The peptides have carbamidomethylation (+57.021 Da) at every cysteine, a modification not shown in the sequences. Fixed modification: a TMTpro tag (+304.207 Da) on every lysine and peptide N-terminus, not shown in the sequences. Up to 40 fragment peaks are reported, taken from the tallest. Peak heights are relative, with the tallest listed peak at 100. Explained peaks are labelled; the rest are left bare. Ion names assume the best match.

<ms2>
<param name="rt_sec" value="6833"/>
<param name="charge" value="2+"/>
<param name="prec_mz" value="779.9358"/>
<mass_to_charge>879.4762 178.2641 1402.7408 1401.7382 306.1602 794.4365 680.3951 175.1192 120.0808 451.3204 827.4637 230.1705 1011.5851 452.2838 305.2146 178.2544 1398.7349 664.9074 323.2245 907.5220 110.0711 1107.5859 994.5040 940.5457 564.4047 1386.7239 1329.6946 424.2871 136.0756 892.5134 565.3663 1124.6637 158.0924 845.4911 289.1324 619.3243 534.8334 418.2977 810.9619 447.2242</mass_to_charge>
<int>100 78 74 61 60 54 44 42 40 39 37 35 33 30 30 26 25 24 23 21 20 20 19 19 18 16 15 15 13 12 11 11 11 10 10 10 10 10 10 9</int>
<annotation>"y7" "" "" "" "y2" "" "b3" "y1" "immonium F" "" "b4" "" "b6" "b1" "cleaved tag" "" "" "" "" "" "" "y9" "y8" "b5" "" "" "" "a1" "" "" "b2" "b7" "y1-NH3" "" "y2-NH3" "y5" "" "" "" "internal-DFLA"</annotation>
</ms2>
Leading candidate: FIDFLAIEMR
Certainty: firm, 99%
Could also be: none in contention
Modified residues: only the fixed ones | Chemical formula: C67[13C]7H116N14[15N]2O18S | Error: +1.3 ppm | Backbone bonds with an ion: 9 of 9 | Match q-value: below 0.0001 | From protein: Laminin subunit alpha-2 (Lama2, Q60675) | Position in protein: 2187-2196 | Neutral mass: 1557.857 Da | Stretches of unproven order: none

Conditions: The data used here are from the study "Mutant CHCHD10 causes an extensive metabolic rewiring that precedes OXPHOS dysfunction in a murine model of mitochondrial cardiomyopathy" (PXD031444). The specimen is from Mus musculus. Recorded for this sample: material: heart. Proteins were proteolysed with trypsin. Spectra from Orbitrap Fusion Lumos, fragmentation method HCD.